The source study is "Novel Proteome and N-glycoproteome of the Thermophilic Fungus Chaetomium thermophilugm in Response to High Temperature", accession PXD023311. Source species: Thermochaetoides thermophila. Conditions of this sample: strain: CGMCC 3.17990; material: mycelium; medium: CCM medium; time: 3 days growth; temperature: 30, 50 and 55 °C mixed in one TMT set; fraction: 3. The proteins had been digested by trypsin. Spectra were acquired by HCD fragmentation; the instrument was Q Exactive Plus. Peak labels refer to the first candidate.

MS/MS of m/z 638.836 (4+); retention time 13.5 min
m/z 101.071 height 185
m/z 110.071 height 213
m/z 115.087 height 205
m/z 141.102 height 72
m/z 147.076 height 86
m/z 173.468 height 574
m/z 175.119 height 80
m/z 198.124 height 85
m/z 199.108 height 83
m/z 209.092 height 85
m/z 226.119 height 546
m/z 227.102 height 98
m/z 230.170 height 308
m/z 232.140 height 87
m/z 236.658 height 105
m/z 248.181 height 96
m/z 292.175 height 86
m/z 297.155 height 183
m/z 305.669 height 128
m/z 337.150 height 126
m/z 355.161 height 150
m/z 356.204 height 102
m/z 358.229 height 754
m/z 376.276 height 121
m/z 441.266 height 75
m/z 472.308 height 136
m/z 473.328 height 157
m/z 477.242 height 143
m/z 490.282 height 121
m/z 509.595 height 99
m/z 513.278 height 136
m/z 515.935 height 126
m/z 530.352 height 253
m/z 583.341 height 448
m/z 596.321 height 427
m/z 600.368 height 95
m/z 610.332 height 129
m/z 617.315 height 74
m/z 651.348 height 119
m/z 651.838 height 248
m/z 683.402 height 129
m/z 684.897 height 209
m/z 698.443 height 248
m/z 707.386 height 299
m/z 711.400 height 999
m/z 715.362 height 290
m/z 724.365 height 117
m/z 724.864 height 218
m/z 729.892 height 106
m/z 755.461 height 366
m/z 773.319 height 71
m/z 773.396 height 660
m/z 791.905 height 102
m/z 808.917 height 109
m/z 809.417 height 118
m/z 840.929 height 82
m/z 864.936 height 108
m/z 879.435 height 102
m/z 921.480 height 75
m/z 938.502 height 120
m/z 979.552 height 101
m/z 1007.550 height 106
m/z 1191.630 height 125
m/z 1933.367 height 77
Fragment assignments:
| m/z | ion |
|---|---|
| 376.276 | y1 |
| 473.328 | y2 |
| 698.443 | y4 |
| 979.552 | y6 |
| 490.282 | y6(2+) |
| 1191.630 | y8 |
| 596.321 | y8(2+) |
| 724.864 | y10(2+) |
| 773.396 | y11(2+) |
| 515.935 | y11(3+) |
| 808.917 | y12(2+) |
| 921.480 | y14(2+) |
| 358.229 | b1 |
| 583.341 | b3 |
| 711.400 | b4 |
| 1007.550 | b7 |
| 651.348 | y9-H2O(2+) |
| 651.838 | y9-NH3(2+) |
| 683.402 | a4 |
| 198.124 | internal-PQ-CO |
| 199.108 | internal-PE-CO |
| 209.092 | internal-PE-H2O |
| 226.119 | internal-PQ |
| 227.102 | internal-PE |
| 297.155 | internal-PQA |
| 337.150 | internal-PEQ-H2O |
| 355.161 | internal-PEQ |
| 101.071 | immonium Q |
| 110.071 | immonium H |
| 230.170 | cleaved tag |
| 809.417 | y12(2+) 13C |
Best match: [TMT6plex]-QPQQPQAPEQPDSH[Carbamidomethyl]PQPK[TMT6plex]
Confidence: 0.55
Other contenders: none found
Neutral mass: 2551.315 Da